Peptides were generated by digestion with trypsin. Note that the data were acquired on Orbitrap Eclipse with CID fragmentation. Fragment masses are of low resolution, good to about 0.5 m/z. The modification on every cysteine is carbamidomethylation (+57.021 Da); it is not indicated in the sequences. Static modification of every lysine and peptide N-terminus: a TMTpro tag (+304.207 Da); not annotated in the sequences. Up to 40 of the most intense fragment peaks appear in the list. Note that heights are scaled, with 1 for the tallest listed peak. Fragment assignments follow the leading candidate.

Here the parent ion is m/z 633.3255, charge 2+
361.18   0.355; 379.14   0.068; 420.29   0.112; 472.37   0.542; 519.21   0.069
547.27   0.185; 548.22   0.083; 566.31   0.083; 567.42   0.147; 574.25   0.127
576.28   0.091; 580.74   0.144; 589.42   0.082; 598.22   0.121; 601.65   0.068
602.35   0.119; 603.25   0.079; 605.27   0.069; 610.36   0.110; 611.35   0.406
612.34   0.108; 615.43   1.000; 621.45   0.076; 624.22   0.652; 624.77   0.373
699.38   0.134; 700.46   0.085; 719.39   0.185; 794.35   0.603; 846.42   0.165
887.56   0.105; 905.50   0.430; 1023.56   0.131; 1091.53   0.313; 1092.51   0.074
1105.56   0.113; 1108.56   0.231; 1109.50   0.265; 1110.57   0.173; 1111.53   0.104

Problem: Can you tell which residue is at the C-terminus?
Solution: The residue is arginine (R).

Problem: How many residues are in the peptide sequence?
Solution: Peptide length = 8 residues.

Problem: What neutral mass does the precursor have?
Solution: 1264.636 Da, obtained as 2 × (m/z − 1.00728).

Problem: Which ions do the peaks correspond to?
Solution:
- y(2), 361.18
- b(1), 420.29
- b(2), 519.21
- y(4), 547.27
- y(4) 13C, 548.22
- prec-18(2+), 624.22
- b(4), 719.39
- y(7), 846.42
- b(6), 905.50
- b(7), 1091.53
- b(7) 13C, 1092.51

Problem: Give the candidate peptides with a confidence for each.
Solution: DVAEGEWR
Confidence: 99%

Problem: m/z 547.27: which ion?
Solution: mz=547.27; ion=y(4); description=the last 4 residues (GEWR), charge 1+